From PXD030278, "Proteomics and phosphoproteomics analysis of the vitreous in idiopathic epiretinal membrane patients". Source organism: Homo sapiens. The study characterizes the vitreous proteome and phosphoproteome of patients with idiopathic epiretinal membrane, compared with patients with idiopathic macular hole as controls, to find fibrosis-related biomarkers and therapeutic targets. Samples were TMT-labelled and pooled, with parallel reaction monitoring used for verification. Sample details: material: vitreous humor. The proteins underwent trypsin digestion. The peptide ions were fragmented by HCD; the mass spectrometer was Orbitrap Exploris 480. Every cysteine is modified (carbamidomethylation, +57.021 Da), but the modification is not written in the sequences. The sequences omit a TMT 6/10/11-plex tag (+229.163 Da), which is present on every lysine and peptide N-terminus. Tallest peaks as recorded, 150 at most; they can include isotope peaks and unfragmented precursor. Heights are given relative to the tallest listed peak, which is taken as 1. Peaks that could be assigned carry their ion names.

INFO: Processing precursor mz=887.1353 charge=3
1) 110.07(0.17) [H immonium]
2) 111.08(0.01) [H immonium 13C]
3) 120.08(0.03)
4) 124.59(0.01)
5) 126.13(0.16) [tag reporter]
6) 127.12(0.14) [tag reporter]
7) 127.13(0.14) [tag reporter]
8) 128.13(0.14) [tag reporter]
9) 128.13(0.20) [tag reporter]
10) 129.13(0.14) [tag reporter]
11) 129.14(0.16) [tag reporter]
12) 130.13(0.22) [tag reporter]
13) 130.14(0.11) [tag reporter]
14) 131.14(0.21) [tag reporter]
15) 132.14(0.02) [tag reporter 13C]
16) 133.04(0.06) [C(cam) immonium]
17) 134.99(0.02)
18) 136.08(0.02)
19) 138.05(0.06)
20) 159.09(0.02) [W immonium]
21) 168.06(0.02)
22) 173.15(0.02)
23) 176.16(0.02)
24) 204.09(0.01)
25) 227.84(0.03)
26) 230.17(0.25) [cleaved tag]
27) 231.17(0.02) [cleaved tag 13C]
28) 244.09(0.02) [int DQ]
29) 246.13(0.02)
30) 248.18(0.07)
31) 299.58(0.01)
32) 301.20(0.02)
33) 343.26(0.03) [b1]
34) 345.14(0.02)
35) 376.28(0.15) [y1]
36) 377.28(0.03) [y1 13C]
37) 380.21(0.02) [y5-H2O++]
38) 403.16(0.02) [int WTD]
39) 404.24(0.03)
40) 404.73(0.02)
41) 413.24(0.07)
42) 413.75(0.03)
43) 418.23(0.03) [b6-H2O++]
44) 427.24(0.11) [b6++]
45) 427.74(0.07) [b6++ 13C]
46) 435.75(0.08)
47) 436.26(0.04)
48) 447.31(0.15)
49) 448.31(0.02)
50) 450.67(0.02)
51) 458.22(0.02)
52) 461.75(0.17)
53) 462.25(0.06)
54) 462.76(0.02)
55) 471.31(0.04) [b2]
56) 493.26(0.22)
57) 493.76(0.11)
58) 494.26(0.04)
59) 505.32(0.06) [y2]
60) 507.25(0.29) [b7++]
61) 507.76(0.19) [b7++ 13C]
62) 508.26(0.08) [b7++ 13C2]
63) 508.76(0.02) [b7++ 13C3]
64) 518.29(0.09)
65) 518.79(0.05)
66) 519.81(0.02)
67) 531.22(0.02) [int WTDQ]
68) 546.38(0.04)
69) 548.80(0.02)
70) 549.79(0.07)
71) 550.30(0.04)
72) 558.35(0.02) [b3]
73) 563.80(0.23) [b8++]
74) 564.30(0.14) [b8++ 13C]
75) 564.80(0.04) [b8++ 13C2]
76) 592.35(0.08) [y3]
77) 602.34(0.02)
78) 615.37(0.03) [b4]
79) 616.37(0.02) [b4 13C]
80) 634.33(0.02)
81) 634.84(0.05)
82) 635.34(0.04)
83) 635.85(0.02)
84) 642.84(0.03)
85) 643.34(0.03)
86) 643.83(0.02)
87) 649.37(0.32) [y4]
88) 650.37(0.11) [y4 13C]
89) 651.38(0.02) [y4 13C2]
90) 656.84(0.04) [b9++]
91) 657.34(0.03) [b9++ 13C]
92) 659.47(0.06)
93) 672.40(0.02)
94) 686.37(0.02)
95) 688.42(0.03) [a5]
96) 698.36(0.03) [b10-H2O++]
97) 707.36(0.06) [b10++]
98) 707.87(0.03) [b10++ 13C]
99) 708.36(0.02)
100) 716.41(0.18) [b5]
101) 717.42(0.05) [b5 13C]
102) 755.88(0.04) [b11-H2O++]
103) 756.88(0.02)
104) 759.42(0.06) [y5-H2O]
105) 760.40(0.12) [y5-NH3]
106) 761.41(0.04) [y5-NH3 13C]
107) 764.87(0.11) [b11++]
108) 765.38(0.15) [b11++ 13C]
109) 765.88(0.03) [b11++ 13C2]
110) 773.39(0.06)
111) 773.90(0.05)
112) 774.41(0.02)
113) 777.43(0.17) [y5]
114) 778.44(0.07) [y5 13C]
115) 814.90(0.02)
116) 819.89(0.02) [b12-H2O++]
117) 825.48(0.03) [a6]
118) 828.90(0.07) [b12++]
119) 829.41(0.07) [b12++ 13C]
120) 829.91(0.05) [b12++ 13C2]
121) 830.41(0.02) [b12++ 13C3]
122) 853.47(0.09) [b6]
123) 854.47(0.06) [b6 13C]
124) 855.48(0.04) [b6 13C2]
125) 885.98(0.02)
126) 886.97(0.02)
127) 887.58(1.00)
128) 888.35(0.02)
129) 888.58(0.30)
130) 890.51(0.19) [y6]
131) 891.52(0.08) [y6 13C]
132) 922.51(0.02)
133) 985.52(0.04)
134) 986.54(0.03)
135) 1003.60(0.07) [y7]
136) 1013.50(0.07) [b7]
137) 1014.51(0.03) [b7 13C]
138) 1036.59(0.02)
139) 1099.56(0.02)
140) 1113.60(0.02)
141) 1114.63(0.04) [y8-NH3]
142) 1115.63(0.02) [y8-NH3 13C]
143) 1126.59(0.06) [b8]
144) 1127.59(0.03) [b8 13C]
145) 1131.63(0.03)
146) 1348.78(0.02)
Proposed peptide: LQSGTHCLWTDQLLQGSEK [0.99]
Molecular formula: C110[13C]8H189N29[15N]2O36S | Calculated monoisotopic mass: 2658.3841 Da | Error: -0.0 ppm | Intensity explained: 63% | Bonds covered: 18 of 18 | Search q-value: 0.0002 | Source protein: Metalloproteinase inhibitor 1 (TIMP1, P01033) | Species: Homo sapiens | Order taken from the database: none